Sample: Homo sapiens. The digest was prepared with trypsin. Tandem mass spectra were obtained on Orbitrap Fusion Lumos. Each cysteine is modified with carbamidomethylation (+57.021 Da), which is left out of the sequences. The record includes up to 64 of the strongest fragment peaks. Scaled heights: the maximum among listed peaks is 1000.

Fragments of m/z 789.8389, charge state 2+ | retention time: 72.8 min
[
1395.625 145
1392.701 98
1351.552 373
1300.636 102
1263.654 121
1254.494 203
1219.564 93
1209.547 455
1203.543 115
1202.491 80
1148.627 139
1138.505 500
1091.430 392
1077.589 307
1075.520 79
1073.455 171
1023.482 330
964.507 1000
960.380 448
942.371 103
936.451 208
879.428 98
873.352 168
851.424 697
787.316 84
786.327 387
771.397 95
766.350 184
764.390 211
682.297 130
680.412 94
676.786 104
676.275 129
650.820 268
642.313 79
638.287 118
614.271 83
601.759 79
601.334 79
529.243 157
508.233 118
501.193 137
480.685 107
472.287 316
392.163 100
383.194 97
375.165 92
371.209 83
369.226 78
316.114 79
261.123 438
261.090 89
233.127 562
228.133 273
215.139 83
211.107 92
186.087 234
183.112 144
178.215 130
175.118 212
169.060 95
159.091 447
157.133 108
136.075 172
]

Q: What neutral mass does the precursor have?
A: 1577.663 Da. Working: subtract the proton mass 1.00728 from the m/z, then multiply by 2.

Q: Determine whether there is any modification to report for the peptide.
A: The answer is no.

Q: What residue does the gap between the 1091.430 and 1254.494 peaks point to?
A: The gap amounts to 163.064; the matching residue is tyrosine (Y) at residue mass 163.063.

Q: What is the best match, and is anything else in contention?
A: INPYMSSPCHIEM - firm

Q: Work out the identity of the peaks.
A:
529.243 → y4
786.327 → y6 +PC
873.352 → y7 +S
960.380 → y8 +S
1091.430 → y9 +M
1254.494 → y10 +Y
1351.552 → y11 +P
676.275 → y11++
228.133 → b2 +IN
261.090 → y2-H2O
942.371 → y8-H2O
211.107 → b2-NH3
375.165 → NPY internal
392.163 → PYM internal
508.233 → PCHI internal
136.075 → imm Y